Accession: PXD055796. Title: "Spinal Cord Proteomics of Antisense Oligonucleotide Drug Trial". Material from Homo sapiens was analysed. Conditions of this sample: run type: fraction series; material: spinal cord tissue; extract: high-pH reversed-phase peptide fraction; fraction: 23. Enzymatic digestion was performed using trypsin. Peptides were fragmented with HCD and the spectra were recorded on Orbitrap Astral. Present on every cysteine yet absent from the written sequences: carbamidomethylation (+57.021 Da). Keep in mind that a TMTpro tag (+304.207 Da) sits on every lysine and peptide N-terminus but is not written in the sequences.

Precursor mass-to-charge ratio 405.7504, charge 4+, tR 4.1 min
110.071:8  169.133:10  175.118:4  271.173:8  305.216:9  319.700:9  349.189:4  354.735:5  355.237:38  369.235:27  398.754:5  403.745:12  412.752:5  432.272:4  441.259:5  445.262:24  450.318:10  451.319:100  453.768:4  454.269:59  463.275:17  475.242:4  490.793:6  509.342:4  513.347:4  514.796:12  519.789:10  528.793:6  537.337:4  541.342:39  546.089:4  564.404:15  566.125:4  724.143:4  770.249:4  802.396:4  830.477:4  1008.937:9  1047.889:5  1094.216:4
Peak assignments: 451.319 [y1 +K], 564.404 [y2 +I], 398.754 [y4++ +TM], 541.342 [b2 +VH], 271.173 [b2++], 319.700 [b3++ +P], 369.235 [b4++ +V], 412.752 [b5++ +S], 463.275 [b6++ +T], 528.793 [b7++ +M], 403.745 [b5-H2O++], 454.269 [b6-H2O++], 519.789 [b7-H2O++], 513.347 [a2], 110.071 [immonium H], 305.216 [cleaved tag]
First choice: VHPVSTMIK
Est. probability: 99%
Modified residues: only the fixed ones; Elemental formula: C61[13C]14H128N14[15N]4O18S; Monoisotopic mass: 1618.9726 Da; Precursor error: -0.1 ppm; Explained intensity: 65%; Bonds covered: 7 of 8; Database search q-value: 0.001; Species: Homo sapiens; Precursor neutral mass: 1618.972 Da